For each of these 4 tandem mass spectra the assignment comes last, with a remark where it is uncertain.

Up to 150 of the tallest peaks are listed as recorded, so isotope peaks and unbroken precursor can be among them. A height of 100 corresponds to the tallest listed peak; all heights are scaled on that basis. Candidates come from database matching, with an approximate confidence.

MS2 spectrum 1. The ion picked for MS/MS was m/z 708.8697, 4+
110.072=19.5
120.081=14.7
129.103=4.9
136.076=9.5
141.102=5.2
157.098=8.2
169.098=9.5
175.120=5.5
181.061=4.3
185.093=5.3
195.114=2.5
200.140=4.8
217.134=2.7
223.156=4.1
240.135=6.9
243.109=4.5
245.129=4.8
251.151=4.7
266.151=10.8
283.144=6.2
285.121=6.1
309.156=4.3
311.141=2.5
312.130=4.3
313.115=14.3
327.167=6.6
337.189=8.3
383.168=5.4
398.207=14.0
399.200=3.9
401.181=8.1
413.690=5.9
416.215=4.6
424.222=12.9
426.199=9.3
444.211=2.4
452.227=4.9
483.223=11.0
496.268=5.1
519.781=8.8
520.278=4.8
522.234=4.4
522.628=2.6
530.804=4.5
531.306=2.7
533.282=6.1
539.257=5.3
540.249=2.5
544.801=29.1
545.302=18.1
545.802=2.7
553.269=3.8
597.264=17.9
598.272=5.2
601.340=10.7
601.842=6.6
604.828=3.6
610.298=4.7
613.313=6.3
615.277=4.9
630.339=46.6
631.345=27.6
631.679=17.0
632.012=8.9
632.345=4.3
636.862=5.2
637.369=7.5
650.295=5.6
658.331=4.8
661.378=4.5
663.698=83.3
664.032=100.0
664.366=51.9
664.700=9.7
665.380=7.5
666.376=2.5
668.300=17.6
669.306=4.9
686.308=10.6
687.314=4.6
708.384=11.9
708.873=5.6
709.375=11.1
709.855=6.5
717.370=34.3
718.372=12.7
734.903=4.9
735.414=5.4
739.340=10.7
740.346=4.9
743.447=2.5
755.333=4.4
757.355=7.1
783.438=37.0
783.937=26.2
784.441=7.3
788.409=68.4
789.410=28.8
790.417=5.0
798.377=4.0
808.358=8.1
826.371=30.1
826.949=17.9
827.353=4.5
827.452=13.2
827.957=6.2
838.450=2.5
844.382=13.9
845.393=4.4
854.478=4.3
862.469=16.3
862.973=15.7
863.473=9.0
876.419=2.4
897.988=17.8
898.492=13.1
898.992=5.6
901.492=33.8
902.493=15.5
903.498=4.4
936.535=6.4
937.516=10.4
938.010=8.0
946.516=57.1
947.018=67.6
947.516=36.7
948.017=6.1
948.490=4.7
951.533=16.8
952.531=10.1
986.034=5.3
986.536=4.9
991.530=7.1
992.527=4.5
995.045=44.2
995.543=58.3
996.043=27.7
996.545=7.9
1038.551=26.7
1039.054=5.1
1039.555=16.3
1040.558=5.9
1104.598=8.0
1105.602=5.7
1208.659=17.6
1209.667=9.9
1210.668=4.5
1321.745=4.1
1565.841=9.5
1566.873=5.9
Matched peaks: y1 +R at 175.120, y4 +PNF at 533.282, y5 +P at 630.339, y6 +S at 717.370, y7 +A at 788.409, y8 +I at 901.492, y9 +H at 1038.551, y9++ at 519.781, y11 +GL at 1208.659, y11++ at 604.828, y12 +L at 1321.745, y12++ at 661.378, y13++ +F at 734.903, y14++ +P at 783.438, y14+++ at 522.628, y15++ +S at 826.949, y16++ +A at 862.469, y17++ +A at 897.988, y18++ +P at 946.516, y19++ +P at 995.045, y19+++ at 663.698, b5 at 444.211, b8 +GGG at 615.277, b9 +A at 686.308, b10 +A at 757.355, b11 +S at 844.382, y5-NH3 at 613.313, y18-H2O++ at 937.516, y19-H2O++ at 986.034, b4-H2O at 313.115, b5-H2O at 426.199, b6-H2O at 483.223, b7-H2O at 540.249, b8-H2O at 597.264, b9-H2O at 668.300, b10-H2O at 739.340, b11-H2O at 826.371, a5 at 416.215, parent++++ at 708.873, internal PA-CO at 141.102, internal SP-CO at 157.098, internal PA at 169.098, internal SP at 185.093, internal PP at 195.114, internal PF-CO at 217.134, internal LH-CO at 223.156, internal PAA at 240.135, internal GGGA at 243.109, internal PF at 245.129, internal LH at 251.151, internal PPA at 266.151, internal PPN at 309.156, internal AASP at 327.167, internal PPAA at 337.189, internal PPAAS at 424.222, internal PFLGLH at 665.380, imm H at 110.072, imm F at 120.081, y9++ 13C at 520.278, b8-H2O 13C at 598.272, y5 13C at 631.345, y5 13C2 at 632.345, y19+++ 13C at 664.032, y19+++ 13C2 at 664.366, y19+++ 13C3 at 664.700, b9-H2O 13C at 669.306, b9 13C at 687.314, y6 13C at 718.372, b10-H2O 13C at 740.346, y14++ 13C at 783.937, y14++ 13C2 at 784.441, y7 13C at 789.410, y7 13C2 at 790.417, y15++ 13C at 827.452, y15++ 13C2 at 827.957, b11 13C at 845.393, y16++ 13C at 862.973, y16++ 13C2 at 863.473, y17++ 13C at 898.492, y17++ 13C2 at 898.992, y8 13C at 902.493, y8 13C2 at 903.498, y18-H2O++ 13C at 938.010, y18++ 13C at 947.018, y18++ 13C2 at 947.516, y18++ 13C3 at 948.017, y19-H2O++ 13C at 986.536, y19++ 13C at 995.543, y19++ 13C2 at 996.043, y19++ 13C3 at 996.545, y9 13C at 1039.555, y9 13C2 at 1040.558, y11 13C at 1209.667, y11 13C2 at 1210.668
Candidate: ESGGLGGGAASPPAASPFLGLHIASPPNFR
Reliability: 0.99

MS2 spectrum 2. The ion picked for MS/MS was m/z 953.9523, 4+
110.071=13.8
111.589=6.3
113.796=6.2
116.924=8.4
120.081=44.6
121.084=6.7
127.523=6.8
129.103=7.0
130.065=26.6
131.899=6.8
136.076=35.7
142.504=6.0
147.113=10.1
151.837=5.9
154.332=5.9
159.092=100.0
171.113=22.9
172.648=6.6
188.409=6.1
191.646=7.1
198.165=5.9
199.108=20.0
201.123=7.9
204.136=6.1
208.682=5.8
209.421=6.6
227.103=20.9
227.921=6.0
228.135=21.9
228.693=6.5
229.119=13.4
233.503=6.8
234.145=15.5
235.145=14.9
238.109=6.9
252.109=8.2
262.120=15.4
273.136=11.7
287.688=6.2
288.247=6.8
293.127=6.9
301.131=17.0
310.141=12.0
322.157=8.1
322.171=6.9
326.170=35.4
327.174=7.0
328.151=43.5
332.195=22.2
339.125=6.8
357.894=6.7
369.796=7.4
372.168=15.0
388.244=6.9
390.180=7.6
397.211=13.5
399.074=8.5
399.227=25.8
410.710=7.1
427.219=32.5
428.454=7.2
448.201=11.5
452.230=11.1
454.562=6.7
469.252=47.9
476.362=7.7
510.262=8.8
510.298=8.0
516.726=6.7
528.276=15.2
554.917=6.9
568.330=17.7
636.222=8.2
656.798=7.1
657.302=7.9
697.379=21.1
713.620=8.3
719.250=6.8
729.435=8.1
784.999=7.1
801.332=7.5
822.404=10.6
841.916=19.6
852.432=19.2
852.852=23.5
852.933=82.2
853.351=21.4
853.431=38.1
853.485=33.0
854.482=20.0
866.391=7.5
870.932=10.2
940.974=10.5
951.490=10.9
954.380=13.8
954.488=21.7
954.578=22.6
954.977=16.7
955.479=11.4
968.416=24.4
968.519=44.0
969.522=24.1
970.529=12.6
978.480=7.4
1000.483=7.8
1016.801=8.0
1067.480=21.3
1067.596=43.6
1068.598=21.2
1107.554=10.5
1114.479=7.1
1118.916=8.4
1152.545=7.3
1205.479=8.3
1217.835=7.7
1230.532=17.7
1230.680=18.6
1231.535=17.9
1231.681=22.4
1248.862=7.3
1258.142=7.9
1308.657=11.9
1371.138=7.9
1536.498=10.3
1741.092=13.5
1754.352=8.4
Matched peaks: y1 +K at 147.113, y3 +NA at 332.195, y4 +H at 469.252, b2 +TP at 199.108, b3 +E at 328.151, b4 +V at 427.219, y1-H2O at 129.103, y2-NH3 at 201.123, y4-NH3 at 452.230, y16-NH3++ at 951.490, b3-H2O at 310.141, a2 at 171.113, a4 at 399.227, internal PEV at 326.170, imm H at 110.071, imm F at 120.081, imm Y at 136.076, imm W at 159.092, imm F 13C at 121.084, internal PEV 13C at 327.174
Candidate: TPEVTC[+57.0215]VVVDVSHEDPEVQFKWYVDGVEVHNAK via the M+1 peak
Reliability: 0.50
Next best: TPEVTC[+57.0215]VVVDVSHEDPEVQ[+0.9840]FKWYVDGVEVHNAK (prob. 0.40)
The 1 Da shift has two readings: isotope or deamidation.

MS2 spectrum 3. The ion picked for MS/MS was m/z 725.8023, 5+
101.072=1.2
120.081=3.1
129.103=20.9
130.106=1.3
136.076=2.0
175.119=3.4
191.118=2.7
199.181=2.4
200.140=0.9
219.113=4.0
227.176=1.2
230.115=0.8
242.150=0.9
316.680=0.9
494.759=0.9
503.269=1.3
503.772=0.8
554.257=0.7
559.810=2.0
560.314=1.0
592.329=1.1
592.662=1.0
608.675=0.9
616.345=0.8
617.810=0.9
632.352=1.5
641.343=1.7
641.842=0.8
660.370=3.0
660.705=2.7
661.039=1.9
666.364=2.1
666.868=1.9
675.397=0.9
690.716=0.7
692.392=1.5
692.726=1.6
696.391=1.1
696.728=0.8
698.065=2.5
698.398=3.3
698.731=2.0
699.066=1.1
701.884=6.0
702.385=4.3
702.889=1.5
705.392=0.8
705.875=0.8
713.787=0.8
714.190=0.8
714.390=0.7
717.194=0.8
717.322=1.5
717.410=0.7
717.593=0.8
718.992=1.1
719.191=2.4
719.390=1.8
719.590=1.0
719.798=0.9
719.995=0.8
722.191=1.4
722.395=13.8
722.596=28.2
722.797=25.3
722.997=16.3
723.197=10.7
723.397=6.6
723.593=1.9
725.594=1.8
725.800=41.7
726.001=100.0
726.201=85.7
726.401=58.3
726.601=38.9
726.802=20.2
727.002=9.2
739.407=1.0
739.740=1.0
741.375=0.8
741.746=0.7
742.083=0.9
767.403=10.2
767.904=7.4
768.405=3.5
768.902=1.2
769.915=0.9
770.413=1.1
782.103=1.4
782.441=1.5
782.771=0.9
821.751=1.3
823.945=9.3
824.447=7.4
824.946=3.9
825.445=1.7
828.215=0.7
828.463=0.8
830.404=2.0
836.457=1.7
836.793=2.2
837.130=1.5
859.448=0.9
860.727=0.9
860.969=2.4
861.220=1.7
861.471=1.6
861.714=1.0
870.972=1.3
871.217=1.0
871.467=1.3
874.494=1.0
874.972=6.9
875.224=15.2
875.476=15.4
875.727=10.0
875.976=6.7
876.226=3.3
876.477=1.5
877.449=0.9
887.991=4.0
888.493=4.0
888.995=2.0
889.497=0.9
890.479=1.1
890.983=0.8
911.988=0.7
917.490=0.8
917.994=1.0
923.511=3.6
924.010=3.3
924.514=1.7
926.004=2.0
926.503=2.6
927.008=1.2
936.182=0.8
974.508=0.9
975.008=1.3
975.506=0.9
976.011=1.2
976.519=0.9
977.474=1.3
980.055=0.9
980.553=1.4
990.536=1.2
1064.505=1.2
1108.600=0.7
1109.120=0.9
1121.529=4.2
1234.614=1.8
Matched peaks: y1 +R at 175.119, y5 at 632.352, y5++ at 316.680, y11++ at 666.364, y12++ +A at 701.884, y13++ +M at 767.403, y14++ +L at 823.945, y15++ +K at 887.991, y15+++ at 592.329, y16++ +A at 923.511, y17++ +L at 980.055, y18+++ +Q at 696.391, y19++ +E at 1108.600, y19+++ at 739.407, y20+++ +K at 782.103, y21+++ +Y at 836.457, b9++ at 503.269, b10++ +L at 559.810, b11++ +Y at 641.343, b12++ +K at 705.392, b13++ +E at 769.915, b15++ +QL at 890.479, b16++ +A at 926.004, b17+++ +K at 660.370, b18+++ +L at 698.065, b19+++ +M at 741.746, b9-NH3++ at 494.759, b16-NH3++ at 917.490, parent-H2O^5 at 722.191, parent-NH3^5 at 722.395, parent^5 at 725.800, imm Q at 101.072, imm F at 120.081, imm Y at 136.076, b9++ 13C at 503.772, b10++ 13C at 560.314, y15+++ 13C at 592.662, b11++ 13C at 641.842, b17+++ 13C at 660.705, b17+++ 13C2 at 661.039, y11++ 13C at 666.868, y18+++ 13C at 696.728, b18+++ 13C at 698.398, b18+++ 13C2 at 698.731, b18+++ 13C3 at 699.066, y12++ 13C at 702.385, y12++ 13C2 at 702.889, parent-NH3^5 13C at 722.596, parent-NH3^5 13C2 at 722.797, parent-NH3^5 13C3 at 722.997, parent^5 13C at 726.001, parent^5 13C2 at 726.201, parent^5 13C3 at 726.401, y19+++ 13C at 739.740, b19+++ 13C at 742.083, y13++ 13C at 767.904, y13++ 13C2 at 768.405, y13++ 13C3 at 768.902, b13++ 13C at 770.413, y20+++ 13C at 782.441, y20+++ 13C2 at 782.771, y14++ 13C at 824.447, y14++ 13C2 at 824.946, y14++ 13C3 at 825.445, y21+++ 13C at 836.793, y21+++ 13C2 at 837.130, y15++ 13C at 888.493, y15++ 13C2 at 888.995, y15++ 13C3 at 889.497, b15++ 13C at 890.983, b16-NH3++ 13C at 917.994, y16++ 13C at 924.010, y16++ 13C2 at 924.514, b16++ 13C at 926.503, b16++ 13C2 at 927.008, y17++ 13C at 980.553
Candidate: KGMFRTVGQLYKEQLAKLMATLRNTNPNFVR
Reliability: 0.90

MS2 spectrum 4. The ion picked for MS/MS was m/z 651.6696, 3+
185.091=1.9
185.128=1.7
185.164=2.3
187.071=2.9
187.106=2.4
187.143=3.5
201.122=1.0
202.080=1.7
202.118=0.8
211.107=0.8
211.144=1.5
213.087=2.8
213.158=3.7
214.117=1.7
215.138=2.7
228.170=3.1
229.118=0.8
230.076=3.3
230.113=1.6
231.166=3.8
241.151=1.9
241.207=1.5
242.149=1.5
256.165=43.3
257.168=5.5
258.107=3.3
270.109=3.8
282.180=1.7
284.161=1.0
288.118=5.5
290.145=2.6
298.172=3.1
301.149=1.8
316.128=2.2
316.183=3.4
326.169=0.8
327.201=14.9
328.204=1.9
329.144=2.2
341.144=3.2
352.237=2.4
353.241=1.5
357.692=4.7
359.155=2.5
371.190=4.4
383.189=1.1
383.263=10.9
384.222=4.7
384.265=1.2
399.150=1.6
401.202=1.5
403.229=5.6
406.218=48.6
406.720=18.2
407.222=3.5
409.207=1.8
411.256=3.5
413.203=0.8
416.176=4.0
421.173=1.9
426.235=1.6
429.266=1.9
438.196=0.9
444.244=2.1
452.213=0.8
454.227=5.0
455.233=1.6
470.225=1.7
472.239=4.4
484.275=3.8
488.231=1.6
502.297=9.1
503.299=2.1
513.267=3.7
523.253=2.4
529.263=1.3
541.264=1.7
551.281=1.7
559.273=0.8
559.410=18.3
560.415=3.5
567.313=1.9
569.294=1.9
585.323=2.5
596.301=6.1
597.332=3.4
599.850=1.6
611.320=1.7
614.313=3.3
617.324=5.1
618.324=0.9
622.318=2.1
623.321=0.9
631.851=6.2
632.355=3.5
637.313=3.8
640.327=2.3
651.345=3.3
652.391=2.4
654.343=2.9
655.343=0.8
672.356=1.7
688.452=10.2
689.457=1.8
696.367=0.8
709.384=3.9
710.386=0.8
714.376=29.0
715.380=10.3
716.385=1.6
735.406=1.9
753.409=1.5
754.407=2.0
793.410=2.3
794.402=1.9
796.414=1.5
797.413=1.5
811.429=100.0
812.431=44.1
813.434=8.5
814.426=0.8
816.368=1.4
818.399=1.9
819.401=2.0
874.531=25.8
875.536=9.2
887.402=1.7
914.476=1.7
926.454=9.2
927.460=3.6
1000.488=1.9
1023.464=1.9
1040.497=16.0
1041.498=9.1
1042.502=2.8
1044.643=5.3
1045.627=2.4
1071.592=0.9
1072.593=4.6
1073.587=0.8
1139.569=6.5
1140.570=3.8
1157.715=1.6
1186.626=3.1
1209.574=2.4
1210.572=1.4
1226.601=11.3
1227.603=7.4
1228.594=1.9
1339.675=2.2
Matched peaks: y2 +DR at 290.145, y3 +L at 403.229, y3++ at 202.118, y4 +V at 502.297, y5 +D at 617.324, y6 +P at 714.376, y6++ at 357.692, y7 +P at 811.429, y7++ at 406.218, y8 +D at 926.454, y9 +N at 1040.497, y10 +V at 1139.569, y11 +S at 1226.601, y12 +L at 1339.675, b2 +[+43.0058]-VL at 256.165, b3 +A at 327.201, b4 +G at 384.222, b5 +E at 513.267, b6 +T at 614.313, b8 +LS at 814.426, y6-H2O at 696.367, y7-NH3 at 794.402, y9-NH3 at 1023.464, y11-NH3 at 1209.574, b6-H2O at 596.301, b7-H2O at 709.384, b8-H2O at 796.414, a2 at 228.170, internal DP-CO at 185.091, internal LA at 185.128, internal VL-CO at 185.164, internal GE at 187.071, internal SV at 187.106, internal TL-CO at 187.143, internal LS at 201.122, internal ND-CO at 202.080, internal DP at 213.087, internal VL at 213.158, internal VN at 214.117, internal TL at 215.138, internal LD at 229.118, internal ND at 230.076, internal LAG at 242.149, internal AGE at 258.107, internal GET-H2O at 270.109, internal GET at 288.118, internal SVN at 301.149, internal VND at 329.144, internal AGET at 359.155, internal LAGE at 371.190, internal GETL at 401.202, internal PPDV at 409.207, internal SVND at 416.176, internal PPDVLD at 637.313, b2 13C at 257.168, b3 13C at 328.204, y7++ 13C at 406.720, y7++ 13C2 at 407.222, y4 13C at 503.299, y5 13C at 618.324, b7-H2O 13C at 710.386, y6 13C at 715.380, y6 13C2 at 716.385, b8-H2O 13C at 797.413, y7 13C at 812.431, y7 13C2 at 813.434, y8 13C at 927.460, y9 13C at 1041.498, y9 13C2 at 1042.502, y10 13C at 1140.570, y11-NH3 13C at 1210.572, y11 13C at 1227.603
Candidate: [+43.0058]-VLAGETLSVNDPPDVLDR
Reliability: 0.99

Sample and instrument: Source species: Homo sapiens. Proteins were subjected to digestion with trypsin. Fragmentation mode: HCD.